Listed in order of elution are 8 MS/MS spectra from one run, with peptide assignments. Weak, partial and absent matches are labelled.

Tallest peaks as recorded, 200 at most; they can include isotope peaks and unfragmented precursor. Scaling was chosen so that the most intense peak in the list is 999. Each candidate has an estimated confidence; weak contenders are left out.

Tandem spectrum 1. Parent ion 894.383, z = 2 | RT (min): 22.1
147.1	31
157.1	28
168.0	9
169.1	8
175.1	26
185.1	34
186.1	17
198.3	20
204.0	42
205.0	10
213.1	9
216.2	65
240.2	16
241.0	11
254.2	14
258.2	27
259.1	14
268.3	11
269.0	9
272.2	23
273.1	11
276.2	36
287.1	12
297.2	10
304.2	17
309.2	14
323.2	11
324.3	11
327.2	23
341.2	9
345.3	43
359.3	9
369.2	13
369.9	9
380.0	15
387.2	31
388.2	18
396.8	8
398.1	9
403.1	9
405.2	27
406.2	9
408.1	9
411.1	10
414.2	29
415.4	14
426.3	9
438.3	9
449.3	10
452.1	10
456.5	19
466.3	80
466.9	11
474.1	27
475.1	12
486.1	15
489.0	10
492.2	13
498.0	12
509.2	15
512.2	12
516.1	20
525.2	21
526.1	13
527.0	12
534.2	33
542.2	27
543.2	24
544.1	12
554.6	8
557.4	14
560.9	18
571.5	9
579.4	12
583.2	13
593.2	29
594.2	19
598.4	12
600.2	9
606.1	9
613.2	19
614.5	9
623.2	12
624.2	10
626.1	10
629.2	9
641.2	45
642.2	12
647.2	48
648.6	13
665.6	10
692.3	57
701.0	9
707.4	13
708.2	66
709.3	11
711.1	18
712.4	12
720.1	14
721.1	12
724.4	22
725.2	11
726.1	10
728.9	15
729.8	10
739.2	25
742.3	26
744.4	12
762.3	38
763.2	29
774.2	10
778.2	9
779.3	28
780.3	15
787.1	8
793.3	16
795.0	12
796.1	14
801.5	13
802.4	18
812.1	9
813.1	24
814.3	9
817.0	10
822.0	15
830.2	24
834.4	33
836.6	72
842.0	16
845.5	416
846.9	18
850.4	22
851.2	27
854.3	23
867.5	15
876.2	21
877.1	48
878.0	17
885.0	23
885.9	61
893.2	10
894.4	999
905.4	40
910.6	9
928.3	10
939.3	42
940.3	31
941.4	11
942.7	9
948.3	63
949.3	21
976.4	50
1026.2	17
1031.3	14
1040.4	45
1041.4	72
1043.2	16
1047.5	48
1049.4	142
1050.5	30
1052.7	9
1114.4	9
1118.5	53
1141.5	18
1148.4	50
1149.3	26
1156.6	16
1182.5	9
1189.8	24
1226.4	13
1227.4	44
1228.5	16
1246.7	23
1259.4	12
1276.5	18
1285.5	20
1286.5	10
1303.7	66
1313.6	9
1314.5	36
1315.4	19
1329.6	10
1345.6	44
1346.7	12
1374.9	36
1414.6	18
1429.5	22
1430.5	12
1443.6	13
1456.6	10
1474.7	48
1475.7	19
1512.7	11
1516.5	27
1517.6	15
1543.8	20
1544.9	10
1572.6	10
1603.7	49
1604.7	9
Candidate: SKES(ph)QVTADDLEEEK
Assignment confidence: very high
Calculated monoisotopic mass: 1786.7510 Da; Source protein: Microtubule-associated protein 9 (MAP9, Q49MG5); Residues: 302-316
Fragment matches: precursor-98(2+) at 845.5 | y9 at 1049.4 | b13-98(2+) at 708.2 | b2 at 216.2 | y8 at 948.3 | b12(2+) at 692.3 | y10 at 1148.4 | y13-98 at 1474.7 | y5 at 647.2 | b6-98 at 641.2 | y12-98 at 1345.6 | b3 at 345.3 | y6 at 762.3 | y2 at 276.2 | y4 at 534.2 | y1 at 147.1 | y9 isotope at 1050.5 | b4-98 at 414.2 | b5-98 at 542.2 | y3 at 405.2 | b7-98 at 742.3 | y10 isotope at 1149.3 | b6 at 739.2 | b3-18 at 327.2 | y8 isotope at 949.3 | b12-98 at 1285.5 | y13-98 isotope at 1475.7 | b13-98 at 1414.6 | y12-98 isotope at 1346.7 | b5-17 at 623.2 | b6-98 isotope at 642.2 | b4 at 512.2 | y13 at 1572.6 | b12-98 isotope at 1286.5 | y3 isotope at 406.2 | y5-18 at 629.2

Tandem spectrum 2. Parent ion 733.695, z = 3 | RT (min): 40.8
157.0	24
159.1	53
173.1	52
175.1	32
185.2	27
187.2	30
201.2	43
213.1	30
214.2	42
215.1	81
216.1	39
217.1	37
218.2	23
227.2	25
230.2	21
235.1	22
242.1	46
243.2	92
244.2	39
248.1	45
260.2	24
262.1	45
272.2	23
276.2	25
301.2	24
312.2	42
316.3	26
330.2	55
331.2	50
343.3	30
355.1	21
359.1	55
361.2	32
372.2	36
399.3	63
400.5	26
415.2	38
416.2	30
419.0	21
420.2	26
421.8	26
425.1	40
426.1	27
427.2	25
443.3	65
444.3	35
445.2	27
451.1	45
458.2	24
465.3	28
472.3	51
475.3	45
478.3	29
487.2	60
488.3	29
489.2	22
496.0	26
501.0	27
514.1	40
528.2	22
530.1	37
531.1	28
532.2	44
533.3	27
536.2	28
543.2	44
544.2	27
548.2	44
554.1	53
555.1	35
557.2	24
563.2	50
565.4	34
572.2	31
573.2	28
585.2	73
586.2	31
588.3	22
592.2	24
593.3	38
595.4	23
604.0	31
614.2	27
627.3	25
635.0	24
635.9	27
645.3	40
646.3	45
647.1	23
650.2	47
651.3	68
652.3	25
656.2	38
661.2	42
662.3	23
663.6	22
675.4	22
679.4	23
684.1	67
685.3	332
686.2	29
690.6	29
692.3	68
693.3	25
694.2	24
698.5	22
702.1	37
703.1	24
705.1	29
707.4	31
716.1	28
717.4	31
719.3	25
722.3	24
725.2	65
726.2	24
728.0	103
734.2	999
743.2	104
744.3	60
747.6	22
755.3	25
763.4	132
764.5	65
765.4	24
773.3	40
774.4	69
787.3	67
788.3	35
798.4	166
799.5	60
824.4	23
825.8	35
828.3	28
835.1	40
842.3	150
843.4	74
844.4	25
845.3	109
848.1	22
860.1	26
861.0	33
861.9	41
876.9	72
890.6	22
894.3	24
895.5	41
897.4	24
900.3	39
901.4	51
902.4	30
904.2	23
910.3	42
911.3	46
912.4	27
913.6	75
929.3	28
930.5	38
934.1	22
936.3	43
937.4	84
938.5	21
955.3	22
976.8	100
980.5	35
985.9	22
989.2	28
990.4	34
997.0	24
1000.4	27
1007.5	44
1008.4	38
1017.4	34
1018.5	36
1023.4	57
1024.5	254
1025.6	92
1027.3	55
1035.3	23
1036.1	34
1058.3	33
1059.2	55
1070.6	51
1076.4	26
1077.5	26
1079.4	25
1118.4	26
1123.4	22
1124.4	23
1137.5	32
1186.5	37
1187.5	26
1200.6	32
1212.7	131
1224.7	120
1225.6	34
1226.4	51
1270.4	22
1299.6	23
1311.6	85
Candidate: ERVEAVNMAEGIIH(cam)DTETK
Assignment confidence: low
Could also be: ERVEAVNMAEGIIHD(cam)TETK [very low]
Fragment matches, assuming the first: b18(3+) at 685.3 | b7 at 798.4 | precursor-18(3+) at 728.0 | b5 at 585.2 | y6 at 787.3 | b7 isotope at 799.5 | y9 at 1070.6 | b12(2+) at 650.2 | y2 at 248.1 | b4 at 514.1 | y7 at 900.3 | y5 at 593.3 | b11 at 1186.5 | y6 isotope at 788.3 | b10(2+) at 565.4 | b5 isotope at 586.2 | y4 at 478.3 | b8 at 929.3 | y11(2+) at 635.9 | b9 at 1000.4 | b11 isotope at 1187.5 | b12 at 1299.6 | y11 at 1270.4

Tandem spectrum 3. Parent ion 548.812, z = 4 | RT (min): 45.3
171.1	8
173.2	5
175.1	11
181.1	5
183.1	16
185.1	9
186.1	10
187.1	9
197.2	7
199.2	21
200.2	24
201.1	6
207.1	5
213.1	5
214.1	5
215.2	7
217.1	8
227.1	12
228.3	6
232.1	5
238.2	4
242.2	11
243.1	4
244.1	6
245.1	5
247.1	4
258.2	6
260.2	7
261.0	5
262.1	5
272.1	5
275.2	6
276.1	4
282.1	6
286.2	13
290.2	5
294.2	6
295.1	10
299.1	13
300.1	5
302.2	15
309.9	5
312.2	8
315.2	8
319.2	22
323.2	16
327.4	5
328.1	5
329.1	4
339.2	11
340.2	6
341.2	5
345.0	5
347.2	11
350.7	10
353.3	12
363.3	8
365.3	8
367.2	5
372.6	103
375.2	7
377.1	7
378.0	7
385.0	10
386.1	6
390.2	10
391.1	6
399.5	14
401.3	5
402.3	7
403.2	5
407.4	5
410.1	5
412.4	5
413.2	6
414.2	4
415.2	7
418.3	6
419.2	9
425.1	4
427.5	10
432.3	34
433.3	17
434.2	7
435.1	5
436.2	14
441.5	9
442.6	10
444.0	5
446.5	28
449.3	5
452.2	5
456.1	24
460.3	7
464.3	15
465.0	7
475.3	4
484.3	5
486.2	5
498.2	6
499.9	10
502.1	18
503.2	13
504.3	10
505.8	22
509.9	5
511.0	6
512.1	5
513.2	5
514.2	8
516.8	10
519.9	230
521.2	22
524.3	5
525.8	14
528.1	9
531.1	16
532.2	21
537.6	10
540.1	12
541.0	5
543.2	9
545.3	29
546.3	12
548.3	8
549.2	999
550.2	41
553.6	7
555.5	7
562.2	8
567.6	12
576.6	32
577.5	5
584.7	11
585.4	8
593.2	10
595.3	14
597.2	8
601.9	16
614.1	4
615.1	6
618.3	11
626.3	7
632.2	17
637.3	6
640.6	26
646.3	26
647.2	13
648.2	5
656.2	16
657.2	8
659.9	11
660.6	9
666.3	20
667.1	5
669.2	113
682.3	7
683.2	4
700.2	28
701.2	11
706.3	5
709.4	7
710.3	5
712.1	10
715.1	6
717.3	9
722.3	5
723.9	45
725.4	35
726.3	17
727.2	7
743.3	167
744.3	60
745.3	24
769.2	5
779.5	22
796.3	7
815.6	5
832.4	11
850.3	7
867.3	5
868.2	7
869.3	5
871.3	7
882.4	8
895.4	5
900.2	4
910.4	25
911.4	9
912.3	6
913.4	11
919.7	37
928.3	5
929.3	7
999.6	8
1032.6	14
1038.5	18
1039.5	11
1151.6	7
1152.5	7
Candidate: (cam)-GIHHPTPIQIQGIPTILSGR
Assignment confidence: low
Could also be: GIH(cam)HPTPIQIQGIPTILSGR [very low]
Fragment matches, assuming the first: b9(2+) at 519.9 | y7 at 743.3 | b12(2+) at 669.2 | y7(2+) at 372.6 | y7 isotope at 744.3 | y4 at 432.3 | b10(2+) at 576.6 | y5 at 545.3 | b6 at 700.2 | b12(3+) at 446.5 | y6 at 646.3 | b11(2+) at 640.6 | b8 at 910.4 | a2 at 200.2 | y3 at 319.2 | y10(2+) at 521.2 | b4 at 502.1 | b9 at 1038.5 | y6 isotope at 647.2 | y5 isotope at 546.3 | b9 isotope at 1039.5 | b6 isotope at 701.2 | y1 at 175.1 | b8 isotope at 911.4 | b10 at 1151.6 | b10 isotope at 1152.5 | y2 at 232.1

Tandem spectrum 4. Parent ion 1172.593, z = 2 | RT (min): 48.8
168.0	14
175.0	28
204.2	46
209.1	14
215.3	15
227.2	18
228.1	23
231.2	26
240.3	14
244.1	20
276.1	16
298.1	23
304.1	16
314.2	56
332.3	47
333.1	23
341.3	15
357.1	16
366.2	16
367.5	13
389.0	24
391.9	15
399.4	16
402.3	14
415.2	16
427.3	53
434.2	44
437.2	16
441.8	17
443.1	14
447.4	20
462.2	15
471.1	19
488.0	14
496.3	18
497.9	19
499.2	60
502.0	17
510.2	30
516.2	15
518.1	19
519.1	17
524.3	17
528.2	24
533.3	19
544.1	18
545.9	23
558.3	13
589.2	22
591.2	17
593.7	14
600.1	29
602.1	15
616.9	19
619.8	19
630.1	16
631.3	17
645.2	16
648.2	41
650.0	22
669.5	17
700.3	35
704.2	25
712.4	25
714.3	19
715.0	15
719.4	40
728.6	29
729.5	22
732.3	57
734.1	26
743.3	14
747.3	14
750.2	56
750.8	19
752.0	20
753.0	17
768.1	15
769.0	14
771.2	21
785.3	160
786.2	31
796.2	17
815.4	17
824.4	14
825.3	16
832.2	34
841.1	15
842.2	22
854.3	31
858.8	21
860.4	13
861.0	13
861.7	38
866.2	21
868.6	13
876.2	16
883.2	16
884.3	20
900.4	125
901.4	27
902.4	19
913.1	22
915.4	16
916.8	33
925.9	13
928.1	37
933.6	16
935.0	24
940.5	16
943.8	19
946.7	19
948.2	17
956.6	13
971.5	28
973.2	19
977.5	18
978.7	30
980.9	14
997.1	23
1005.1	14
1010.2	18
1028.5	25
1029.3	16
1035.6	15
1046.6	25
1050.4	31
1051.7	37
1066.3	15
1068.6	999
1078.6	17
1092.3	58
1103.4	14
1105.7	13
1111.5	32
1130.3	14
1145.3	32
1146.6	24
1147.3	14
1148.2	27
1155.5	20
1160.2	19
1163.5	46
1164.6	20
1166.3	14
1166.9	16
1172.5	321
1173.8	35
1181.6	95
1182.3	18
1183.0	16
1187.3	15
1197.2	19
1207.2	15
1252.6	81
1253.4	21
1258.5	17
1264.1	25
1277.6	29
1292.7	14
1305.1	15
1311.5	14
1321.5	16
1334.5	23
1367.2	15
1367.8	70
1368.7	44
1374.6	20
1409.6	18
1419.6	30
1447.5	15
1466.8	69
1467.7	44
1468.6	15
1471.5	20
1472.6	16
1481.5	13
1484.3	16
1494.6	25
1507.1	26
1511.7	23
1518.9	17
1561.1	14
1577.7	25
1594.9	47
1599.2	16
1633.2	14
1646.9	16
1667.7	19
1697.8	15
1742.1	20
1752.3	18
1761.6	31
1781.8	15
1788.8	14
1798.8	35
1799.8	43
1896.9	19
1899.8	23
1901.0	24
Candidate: TETITGFQVDAVPAN(deam)GQTPIQR
Assignment confidence: moderate
Could also be: TETITGFQVDAVPANGQ(deam)TPIQR [very low]; TETITGFQVDAVPANGQTPIQ(deam)R [very low]
Source protein: Fibronectin (FN1, P02751); Residues: 1929-1950
Fragment matches, assuming the first: y17(2+) at 900.4 | y11 at 1181.6 | y12 at 1252.6 | y14 at 1466.8 | b7-18 at 732.3 | b3-18 at 314.2 | b4-18 at 427.3 | b3 at 332.3 | y15 at 1594.9 | y14 isotope at 1467.7 | y17 isotope at 1799.8 | y17 at 1798.8 | y1 at 175.0 | b2 at 231.2 | b11-17 at 1146.6 | b5-18 at 528.2 | y18 at 1899.8 | y12 isotope at 1253.4

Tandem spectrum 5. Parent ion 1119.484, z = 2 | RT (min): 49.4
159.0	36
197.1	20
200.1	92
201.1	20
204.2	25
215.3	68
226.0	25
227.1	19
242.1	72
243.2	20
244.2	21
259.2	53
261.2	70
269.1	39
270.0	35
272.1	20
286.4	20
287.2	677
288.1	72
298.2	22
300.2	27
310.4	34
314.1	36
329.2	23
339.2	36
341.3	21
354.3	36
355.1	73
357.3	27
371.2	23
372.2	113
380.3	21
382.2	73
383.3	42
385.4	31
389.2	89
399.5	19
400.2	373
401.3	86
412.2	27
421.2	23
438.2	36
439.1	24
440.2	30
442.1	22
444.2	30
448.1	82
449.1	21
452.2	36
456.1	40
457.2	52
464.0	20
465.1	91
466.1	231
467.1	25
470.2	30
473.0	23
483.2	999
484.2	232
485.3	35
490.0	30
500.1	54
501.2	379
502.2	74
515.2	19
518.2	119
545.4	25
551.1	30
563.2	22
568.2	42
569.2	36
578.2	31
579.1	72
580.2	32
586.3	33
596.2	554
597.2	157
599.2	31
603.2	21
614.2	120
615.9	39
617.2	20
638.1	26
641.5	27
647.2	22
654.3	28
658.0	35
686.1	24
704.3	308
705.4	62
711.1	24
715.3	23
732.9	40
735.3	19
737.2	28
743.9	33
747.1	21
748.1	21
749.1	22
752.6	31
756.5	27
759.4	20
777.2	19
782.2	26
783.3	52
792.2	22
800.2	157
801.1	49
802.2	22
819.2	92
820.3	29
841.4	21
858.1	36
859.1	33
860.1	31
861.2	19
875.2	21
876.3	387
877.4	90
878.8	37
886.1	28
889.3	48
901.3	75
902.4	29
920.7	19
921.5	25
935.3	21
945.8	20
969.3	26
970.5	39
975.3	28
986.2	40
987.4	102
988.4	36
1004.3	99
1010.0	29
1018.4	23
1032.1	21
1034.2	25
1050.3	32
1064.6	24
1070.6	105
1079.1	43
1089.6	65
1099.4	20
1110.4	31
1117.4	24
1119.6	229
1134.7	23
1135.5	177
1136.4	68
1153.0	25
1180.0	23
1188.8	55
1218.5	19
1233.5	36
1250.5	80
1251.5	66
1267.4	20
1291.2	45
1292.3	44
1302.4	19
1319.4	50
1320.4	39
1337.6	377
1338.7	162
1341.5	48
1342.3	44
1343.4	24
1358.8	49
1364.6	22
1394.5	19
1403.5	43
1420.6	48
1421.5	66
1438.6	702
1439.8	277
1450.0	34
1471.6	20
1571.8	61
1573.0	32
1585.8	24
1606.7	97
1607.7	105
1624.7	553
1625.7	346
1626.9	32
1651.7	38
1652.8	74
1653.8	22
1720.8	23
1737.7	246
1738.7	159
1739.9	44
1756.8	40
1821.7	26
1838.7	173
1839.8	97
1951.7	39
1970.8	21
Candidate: (cam)-DNLTLWTSDMQGDGEEQNK
Assignment confidence: moderate
Fragment matches: b4-18 at 483.2 | y13 at 1438.6 | b2 at 287.2 | b5-18 at 596.2 | y14 at 1624.7 | y8 at 876.3 | b4 at 501.2 | y12 at 1337.6 | b3 at 400.2 | y14 isotope at 1625.7 | y6 at 704.3 | y13 isotope at 1439.8 | y15 at 1737.7 | y10 at 1135.5 | y16 at 1838.7 | y12 isotope at 1338.7 | y15 isotope at 1738.7 | b6 at 800.2 | b5 at 614.2 | y4 at 518.2 | a3 or y3-17 at 372.2 | y14-17 at 1607.7 | y9-17 at 987.4 | y9 at 1004.3 | y14-18 at 1606.7 | y16 isotope at 1839.8 | y7 at 819.2 | y8 isotope at 877.4 | y3 at 389.2 | b3 isotope at 401.3 | y11 at 1250.5 | b7 at 901.3 | b4 isotope at 502.2 | b3-18 at 382.2 | y2 at 261.2 | y10 isotope at 1136.4 | y11 isotope at 1251.5 | y13-17 at 1421.5 | y6 isotope at 705.4 | b6-17 at 783.3 | b6 isotope at 801.1 | y13-18 at 1420.6 | b8-18 at 970.5 | b2-18 at 269.1 | imm W at 159.0 | a5 at 586.3 | y7 isotope at 820.3 | b7 isotope at 902.4 | y10-18 at 1117.4 | y3-18 at 371.2 | y5 at 647.2

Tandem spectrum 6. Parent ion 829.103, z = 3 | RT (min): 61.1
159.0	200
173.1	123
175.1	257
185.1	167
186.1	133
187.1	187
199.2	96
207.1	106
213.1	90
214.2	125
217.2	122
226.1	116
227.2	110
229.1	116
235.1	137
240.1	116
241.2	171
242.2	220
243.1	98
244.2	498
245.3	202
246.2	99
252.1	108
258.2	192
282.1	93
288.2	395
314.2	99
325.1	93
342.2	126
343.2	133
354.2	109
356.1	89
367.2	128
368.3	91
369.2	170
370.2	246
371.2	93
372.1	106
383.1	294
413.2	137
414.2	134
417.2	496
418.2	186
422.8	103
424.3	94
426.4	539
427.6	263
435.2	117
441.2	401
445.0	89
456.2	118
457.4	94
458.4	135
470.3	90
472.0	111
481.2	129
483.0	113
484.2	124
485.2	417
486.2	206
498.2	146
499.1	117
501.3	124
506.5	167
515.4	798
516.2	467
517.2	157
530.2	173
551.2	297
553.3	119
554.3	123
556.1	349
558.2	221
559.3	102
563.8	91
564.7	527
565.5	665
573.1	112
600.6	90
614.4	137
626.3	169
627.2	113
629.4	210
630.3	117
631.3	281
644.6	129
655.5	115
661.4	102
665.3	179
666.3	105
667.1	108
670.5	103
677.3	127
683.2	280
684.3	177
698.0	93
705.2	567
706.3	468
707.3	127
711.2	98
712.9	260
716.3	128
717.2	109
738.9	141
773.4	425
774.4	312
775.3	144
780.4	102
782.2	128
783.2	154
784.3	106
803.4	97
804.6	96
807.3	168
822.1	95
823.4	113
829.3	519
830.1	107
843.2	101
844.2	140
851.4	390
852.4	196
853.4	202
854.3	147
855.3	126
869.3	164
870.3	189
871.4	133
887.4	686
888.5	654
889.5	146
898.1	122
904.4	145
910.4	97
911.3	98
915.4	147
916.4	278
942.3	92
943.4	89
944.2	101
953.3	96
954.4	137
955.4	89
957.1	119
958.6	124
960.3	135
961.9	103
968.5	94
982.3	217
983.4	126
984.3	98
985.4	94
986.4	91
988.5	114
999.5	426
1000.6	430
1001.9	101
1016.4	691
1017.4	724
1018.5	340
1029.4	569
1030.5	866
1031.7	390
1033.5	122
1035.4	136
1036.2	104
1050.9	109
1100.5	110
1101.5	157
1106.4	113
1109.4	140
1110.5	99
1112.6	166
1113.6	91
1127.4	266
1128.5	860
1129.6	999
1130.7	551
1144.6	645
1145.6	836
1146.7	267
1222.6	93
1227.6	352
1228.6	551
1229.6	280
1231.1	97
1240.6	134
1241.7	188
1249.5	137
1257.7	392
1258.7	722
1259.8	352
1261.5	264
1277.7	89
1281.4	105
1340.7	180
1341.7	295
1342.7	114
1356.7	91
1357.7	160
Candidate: SVYAHFPINVVIQEN(deam)GSLVEIR
Assignment confidence: moderate
Could also be: SVYAHFPINVVIQ(deam)ENGSLVEIR [very low]
Source protein: Large ribosomal subunit protein uL6 (RPL9, P32969); Residues: 94-115
Fragment matches, assuming the first: b10 at 1128.5 | y10 at 1145.6 | b9(2+) at 515.4 | y9 at 1017.4 | y11 at 1258.7 | y8 at 888.5 | b9 at 1029.4 | b6 at 705.2 | b10(2+) at 564.7 | y3 at 417.2 | y4 at 516.2 | y7 at 773.4 | y2 at 288.2 | y11 isotope at 1259.8 | b11 at 1227.6 | y9 isotope at 1018.5 | y10 isotope at 1146.7 | y1 at 175.1 | b5 at 558.2 | y5 at 629.4 | a2 at 159.0 | b2 at 187.1 | y3 isotope at 418.2 | y12 at 1357.7 | y4 isotope at 517.2 | b8 at 915.4 | y8 isotope at 889.5 | y4-18 at 498.2 | b11(2+) at 614.4 | y6 at 716.3 | b5 isotope at 559.3

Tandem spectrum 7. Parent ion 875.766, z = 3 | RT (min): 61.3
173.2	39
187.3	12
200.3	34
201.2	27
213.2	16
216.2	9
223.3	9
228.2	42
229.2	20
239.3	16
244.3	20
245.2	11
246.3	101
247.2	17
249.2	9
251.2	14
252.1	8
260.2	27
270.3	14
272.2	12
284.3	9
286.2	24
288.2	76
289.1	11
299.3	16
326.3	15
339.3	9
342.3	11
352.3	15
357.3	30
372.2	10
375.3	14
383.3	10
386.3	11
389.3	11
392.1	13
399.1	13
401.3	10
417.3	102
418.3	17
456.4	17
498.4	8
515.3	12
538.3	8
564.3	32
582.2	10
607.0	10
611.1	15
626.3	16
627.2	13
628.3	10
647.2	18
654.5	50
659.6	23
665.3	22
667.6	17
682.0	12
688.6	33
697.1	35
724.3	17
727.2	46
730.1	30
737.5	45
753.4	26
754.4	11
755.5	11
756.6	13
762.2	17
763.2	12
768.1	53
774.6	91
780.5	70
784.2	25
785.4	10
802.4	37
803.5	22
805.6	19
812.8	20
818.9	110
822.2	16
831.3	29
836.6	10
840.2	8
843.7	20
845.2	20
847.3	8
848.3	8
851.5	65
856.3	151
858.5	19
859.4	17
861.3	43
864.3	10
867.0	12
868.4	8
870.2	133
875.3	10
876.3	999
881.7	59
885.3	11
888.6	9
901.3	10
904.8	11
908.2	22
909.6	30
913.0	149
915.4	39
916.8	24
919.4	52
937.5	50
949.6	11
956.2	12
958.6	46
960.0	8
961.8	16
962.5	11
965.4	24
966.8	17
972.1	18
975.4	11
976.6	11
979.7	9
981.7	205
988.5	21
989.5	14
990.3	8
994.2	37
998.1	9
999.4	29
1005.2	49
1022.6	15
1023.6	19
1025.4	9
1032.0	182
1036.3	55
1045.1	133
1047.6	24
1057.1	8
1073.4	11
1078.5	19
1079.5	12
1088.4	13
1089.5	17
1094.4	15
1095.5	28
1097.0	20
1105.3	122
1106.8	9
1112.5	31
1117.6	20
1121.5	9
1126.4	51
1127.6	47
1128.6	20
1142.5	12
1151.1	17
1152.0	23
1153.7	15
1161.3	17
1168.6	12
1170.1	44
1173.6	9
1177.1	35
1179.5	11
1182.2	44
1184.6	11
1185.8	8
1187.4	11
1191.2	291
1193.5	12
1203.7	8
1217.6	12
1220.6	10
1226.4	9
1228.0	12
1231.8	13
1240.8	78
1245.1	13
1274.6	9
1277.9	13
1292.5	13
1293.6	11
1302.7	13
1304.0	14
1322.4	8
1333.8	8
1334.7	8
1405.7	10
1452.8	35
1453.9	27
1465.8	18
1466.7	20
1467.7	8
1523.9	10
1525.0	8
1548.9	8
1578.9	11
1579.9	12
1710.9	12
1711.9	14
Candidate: (cam)-DDEFTHLYTLIVRPDNTYEVK
Assignment confidence: high
Calculated monoisotopic mass: 2624.2758 Da; Source protein: Calreticulin (CALR, P27797); Residues: 165-185
Fragment matches: y17(2+) at 1032.0 | y14(2+) at 856.3 | precursor-18(3+) at 870.2 | y18(2+) at 1105.3 | y20(3+) at 818.9 | b3 at 417.3 | y2 at 246.3 | y13(2+) at 774.6 | b2 at 288.2 | y19(3+) at 780.5 | y7-17 at 851.5 | b18(2+) at 1126.4 | y16(3+) at 654.5 | y18(3+) at 737.5 | y2-18 at 228.2 | b1 at 173.2 | b7 at 915.4 | b6 at 802.4 | b16(2+) at 994.2 | b17(3+) at 697.1 | b4 at 564.3 | y3-18 at 357.3 | b13(2+) at 831.3 | a2 at 260.2 | y6 at 753.4 | y8 at 965.4 | b5 at 665.3 | b6 isotope at 803.5 | b8 at 1078.5 | b3 isotope at 418.3 | y3 at 375.3 | b8 isotope at 1079.5 | a3 at 389.3 | y6 isotope at 754.4 | b9 at 1179.5 | b11 at 1405.7 | y4 at 538.3 | y11 isotope at 1334.7 | y11 at 1333.8

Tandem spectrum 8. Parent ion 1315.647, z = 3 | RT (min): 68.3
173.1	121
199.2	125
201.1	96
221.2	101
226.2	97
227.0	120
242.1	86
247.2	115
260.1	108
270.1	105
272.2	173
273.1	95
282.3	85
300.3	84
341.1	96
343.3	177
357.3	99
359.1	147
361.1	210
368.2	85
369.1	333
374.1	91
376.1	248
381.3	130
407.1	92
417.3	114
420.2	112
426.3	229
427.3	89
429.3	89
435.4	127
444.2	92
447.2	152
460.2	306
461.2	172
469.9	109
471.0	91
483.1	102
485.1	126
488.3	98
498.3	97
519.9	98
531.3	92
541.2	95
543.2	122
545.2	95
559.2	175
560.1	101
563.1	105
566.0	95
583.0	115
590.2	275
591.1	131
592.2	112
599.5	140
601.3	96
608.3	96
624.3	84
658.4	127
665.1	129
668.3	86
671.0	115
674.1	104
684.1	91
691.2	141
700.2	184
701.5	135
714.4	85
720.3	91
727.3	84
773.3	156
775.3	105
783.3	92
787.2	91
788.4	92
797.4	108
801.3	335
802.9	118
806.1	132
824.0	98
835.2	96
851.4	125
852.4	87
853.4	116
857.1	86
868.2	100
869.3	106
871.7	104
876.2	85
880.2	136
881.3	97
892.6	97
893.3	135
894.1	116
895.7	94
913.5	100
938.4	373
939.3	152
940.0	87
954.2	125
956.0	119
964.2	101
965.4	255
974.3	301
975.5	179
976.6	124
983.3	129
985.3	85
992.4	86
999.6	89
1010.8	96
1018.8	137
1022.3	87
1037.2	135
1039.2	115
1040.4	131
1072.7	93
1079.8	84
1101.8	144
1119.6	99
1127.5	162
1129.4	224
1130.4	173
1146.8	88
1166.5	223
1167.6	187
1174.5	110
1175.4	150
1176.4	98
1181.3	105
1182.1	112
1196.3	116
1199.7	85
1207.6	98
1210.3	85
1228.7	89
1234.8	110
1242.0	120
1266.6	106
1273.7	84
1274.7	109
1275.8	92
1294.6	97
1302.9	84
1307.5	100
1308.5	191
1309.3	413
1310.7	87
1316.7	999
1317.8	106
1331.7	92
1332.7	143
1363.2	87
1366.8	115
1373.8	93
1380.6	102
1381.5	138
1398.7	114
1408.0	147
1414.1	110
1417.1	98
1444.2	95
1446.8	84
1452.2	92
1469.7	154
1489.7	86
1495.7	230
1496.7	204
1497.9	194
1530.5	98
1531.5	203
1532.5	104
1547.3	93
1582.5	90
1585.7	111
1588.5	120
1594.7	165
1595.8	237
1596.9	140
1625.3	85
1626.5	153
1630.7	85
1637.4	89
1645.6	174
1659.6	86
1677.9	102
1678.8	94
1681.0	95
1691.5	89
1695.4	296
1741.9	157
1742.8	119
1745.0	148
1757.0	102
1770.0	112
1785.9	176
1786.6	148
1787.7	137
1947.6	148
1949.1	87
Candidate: NAIVRSLPSVETLGC(cam)TSVIC(cam)SDKTGTLTTNQM(ox)SVC(cam)K picked at isotope +1
Assignment confidence: very high
Calculated monoisotopic mass: 3942.9159 Da; Source protein: Sarcoplasmic/endoplasmic reticulum calcium ATPase 1 (ATP2A1, O14983); Residues: 330-365
Fragment matches: precursor-18(3+) at 1309.3 | b9 at 938.4 | y29(2+) at 1595.8 | b8(2+) at 426.3 | b11 at 1166.5 | b11 isotope at 1167.6 | b17 at 1785.9 | b9 isotope at 939.3 | b13(2+) at 691.2 | y10(2+) at 599.5 | y8 at 983.3 | b8 at 851.4 | b33(2+) at 1770.0 | b9(2+) at 469.9 | y28(2+) at 1547.3 | b19(2+) at 999.6 | b8 isotope at 852.4 | b20(2+) or y19(2+) at 1079.8 | b6-17 at 624.3

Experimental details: Organisms in this study: Homo sapiens and Human coronavirus OC43. The sample: strain: HEK293; material: cells. The digest was prepared with trypsin. Fragmentation: HCD; instrument: Orbitrap Fusion Lumos. Fragment masses are of low resolution, good to about 0.5 m/z.